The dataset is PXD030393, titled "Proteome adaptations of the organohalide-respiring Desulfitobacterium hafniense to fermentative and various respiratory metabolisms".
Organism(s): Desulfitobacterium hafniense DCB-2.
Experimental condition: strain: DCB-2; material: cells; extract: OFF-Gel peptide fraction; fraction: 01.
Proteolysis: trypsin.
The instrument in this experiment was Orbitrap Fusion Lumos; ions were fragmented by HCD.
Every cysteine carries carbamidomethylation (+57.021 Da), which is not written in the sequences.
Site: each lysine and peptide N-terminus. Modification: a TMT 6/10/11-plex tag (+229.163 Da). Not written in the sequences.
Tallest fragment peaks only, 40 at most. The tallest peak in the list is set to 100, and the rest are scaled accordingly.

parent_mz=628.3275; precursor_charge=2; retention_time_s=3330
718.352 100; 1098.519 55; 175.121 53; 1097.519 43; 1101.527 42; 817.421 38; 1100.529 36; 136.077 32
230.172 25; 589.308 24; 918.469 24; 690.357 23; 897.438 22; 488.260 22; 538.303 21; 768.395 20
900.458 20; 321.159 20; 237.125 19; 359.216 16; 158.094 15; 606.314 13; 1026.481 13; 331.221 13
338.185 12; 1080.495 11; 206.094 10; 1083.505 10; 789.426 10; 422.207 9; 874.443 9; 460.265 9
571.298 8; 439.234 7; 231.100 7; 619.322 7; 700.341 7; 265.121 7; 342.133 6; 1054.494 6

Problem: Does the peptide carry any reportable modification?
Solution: No modification to report.

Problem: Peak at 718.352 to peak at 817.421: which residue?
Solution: Here the gap is 99.069, a match for valine (V) with its residue mass of 99.068.

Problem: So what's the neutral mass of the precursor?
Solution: Mass (neutral) 1254.640 Da, computed as (m/z − 1.00728) × 2.

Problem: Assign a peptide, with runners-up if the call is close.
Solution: {"EETEVTYR": "almost certain"}

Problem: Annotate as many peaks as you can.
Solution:
ion	m/z
Y immonium	136.077
y1-NH3	158.094
y1	175.121
tag ion	230.172
internal-ET	231.100
internal-TY-CO	237.125
internal-TY	265.121
y2-NH3	321.159
a1	331.221
y2	338.185
b1	359.216
y3-NH3	422.207
y3	439.234
a2	460.265
b2	488.260
y4	538.303
b3-H2O	571.298
b3	589.308
parent-H2O²⁺	619.322
a4	690.357
b4-H2O	700.341
b4	718.352
y6	768.395
a5	789.426
b5	817.421
y7	897.438
b6-H2O	900.458
b6	918.469

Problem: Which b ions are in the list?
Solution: b1, b2, b3, b4, b5 and b6.